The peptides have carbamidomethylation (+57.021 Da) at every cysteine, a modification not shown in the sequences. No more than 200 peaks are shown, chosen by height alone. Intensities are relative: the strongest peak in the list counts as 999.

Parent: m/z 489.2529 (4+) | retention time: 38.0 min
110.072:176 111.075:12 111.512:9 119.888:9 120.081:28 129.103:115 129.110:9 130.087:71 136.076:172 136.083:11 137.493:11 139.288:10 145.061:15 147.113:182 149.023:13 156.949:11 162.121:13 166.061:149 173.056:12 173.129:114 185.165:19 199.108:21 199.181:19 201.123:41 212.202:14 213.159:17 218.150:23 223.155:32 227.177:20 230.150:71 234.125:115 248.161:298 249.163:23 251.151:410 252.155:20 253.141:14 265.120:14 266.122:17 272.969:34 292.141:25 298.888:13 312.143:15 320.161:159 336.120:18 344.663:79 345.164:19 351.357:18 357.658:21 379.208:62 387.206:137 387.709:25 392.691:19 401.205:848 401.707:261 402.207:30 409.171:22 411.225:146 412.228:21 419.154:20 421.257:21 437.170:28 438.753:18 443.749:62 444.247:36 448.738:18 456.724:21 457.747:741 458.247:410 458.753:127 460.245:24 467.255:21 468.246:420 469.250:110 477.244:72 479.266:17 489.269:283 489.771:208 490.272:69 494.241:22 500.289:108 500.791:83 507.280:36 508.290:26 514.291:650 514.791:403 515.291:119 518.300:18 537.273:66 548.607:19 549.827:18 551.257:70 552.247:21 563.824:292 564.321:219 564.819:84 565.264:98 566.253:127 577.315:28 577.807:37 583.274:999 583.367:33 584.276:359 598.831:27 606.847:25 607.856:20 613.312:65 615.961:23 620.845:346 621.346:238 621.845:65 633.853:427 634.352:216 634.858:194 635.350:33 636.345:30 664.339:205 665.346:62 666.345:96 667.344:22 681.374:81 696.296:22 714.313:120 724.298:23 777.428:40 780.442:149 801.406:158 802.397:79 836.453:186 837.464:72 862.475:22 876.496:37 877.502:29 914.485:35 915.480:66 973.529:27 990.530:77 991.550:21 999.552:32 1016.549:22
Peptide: IHQDGIHILVNMN[Deamidated]GYTK - 99%
Molecular formula: C86H136N24O26S
Calculated monoisotopic mass: 1952.9778 Da
Explained intensity: 67%
Organism: Homo sapiens
Measured neutral mass: 1952.982 Da
Interpreted peaks: 583.274 y5; 401.205 b7++; 457.747 b8++; 514.291 b9++; 468.246 y4; 458.247 internal-LVNM; 251.151 b2; 514.791 b9++ isotope; 584.276 y5 isotope; 620.845 b11++; 248.161 y2; 563.824 b10++; 401.707 b7++ isotope; 621.346 b11++ isotope; 564.321 b10++ isotope; 664.339 b6; 147.113 y1; 110.072 H immonium; 136.076 Y immonium; 801.406 b7; 411.225 y3; 566.253 y5-NH3; 714.313 y6; 515.291 b9++ 2nd isotope; 129.103 y1-H2O; 469.250 y4 isotope; 565.264 y5-H2O; 564.819 b10++ 2nd isotope; 230.150 y2-H2O; 130.087 y1-NH3; 551.257 b5; 621.845 b11++ 2nd isotope; 665.346 b6 isotope; 379.208 b3; 914.485 b8; 223.155 a2; 402.207 b7++ 2nd isotope; 636.345 a6; 437.170 internal-N[Deamidated]GYT; 292.141 y5++; 249.163 y2 isotope; 696.296 y6-H2O; 494.241 b4; 357.658 y6++; 421.257 internal-GIHI; 412.228 y3 isotope; 252.155 b2 isotope; 227.177 internal-IL; 185.165 internal-LV-CO; 392.691 b7-NH3++; 199.181 internal-IL-CO; 336.120 internal-N[Deamidated]GY; 448.738 b8-H2O++; 213.159 internal-LV; 145.061 internal-DG-CO; 265.120 internal-YT; 173.056 internal-DG; 111.075 H immonium isotope

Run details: The sample was taken from Homo sapiens. The sample was digested using trypsin. Fragmentation mode: HCD.